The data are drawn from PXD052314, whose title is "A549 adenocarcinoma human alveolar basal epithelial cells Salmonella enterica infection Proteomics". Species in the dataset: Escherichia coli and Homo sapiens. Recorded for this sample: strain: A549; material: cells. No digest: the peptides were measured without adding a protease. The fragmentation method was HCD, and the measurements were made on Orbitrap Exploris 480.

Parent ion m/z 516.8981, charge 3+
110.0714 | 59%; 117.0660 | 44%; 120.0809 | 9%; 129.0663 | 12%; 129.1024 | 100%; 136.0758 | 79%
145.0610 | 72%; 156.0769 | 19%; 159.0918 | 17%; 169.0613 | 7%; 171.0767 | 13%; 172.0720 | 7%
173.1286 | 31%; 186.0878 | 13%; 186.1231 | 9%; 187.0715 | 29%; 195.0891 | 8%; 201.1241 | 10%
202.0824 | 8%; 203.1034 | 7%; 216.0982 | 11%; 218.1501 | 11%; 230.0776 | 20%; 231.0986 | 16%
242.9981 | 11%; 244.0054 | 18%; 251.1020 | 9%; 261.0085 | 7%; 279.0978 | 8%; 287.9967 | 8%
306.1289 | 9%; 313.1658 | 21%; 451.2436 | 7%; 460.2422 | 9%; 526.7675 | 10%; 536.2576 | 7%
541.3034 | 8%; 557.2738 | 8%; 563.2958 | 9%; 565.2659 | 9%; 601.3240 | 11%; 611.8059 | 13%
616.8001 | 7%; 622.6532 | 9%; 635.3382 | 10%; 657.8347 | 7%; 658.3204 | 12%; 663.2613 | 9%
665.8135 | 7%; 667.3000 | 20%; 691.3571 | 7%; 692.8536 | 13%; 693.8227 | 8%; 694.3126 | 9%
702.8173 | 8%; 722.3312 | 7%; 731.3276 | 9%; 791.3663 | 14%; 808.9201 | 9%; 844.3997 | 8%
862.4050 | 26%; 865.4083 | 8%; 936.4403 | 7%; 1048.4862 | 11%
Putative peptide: SGAGNNWAKGHYTEG
Reliability: firm, 99%
Modified residues: none
Formula: C66H93N21O23
Error: -1.8 ppm
Explained intensity: 48%
Bond coverage: 7 of 14
Order not fixed by the main ion series: G4-N6, K9-Y12, T13-G15
Identified fragments: 306.1289 (y3), 791.3663 (y7), 862.4050 (y8), 1048.4862 (y9), 667.3000 (y12²⁺), 702.8173 (y13²⁺), 731.3276 (y14²⁺), 145.0610 (b2), 216.0982 (b3), 187.0715 (y2-H2O), 844.3997 (y8-H2O), 117.0660 (a2), 129.0663 (internal GA), 172.0720 (internal GN), 186.0878 (internal GAG), 186.1231 (internal KG), 195.0891 (internal GH), 203.1034 (internal TE-CO), 231.0986 (internal TE), 110.0714 (imm(H)), 136.0758 (imm(Y)), 159.0918 (imm(W))